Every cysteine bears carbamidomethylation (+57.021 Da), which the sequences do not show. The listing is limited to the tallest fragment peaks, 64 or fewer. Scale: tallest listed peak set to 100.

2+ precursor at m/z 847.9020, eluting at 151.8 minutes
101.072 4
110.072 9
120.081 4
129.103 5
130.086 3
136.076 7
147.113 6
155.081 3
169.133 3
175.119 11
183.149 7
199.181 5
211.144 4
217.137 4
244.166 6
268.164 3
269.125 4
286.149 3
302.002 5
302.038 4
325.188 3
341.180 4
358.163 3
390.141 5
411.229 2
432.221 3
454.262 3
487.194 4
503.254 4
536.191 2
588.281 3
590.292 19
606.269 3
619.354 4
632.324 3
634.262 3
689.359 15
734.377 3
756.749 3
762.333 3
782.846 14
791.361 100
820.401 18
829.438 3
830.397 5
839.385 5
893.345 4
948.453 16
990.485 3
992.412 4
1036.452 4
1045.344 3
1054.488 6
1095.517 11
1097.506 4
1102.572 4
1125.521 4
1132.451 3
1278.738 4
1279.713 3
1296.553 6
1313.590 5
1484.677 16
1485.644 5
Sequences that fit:
1) IPGNW(diox)FQMVSAQER 90%
Mods: dioxidation on W5 | Formula: C74H111N21O23S | Calculated mass: 1693.7882 Da | Matched intensity: 65% | Bond coverage: 12 of 13 | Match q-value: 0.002 | Order not shown by the fragments: Q12-E13
Peak assignments: 175.119 y1, 432.221 y3, 503.254 y4, 590.292 y5, 689.359 y6, 820.401 y7, 948.453 y8, 1095.517 y9, 1313.590 y10, 1484.677 y12, 791.361 y13(2+), 211.144 b2, 268.164 b3, 286.149 y2-18, 1296.553 y10-17, 782.846 y13-17(2+), 183.149 a2, 839.385 precursor-17(2+), 155.081 internal-PG, 269.125 internal-PGN, 390.141 internal-GNW(diox), 487.194 internal-PGNW(diox), 634.262 internal-PGNW(diox)F, 101.072 Imm-Q, 120.081 Imm-F

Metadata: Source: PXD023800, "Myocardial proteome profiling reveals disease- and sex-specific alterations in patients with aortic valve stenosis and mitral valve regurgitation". The sample was taken from Homo sapiens. Sample details: run type: pooled QC; method: Q Exactive HF-X, label-free data-dependent acquisition, unfractionated. Digestion enzyme: trypsin. Which fragmentation method? HCD.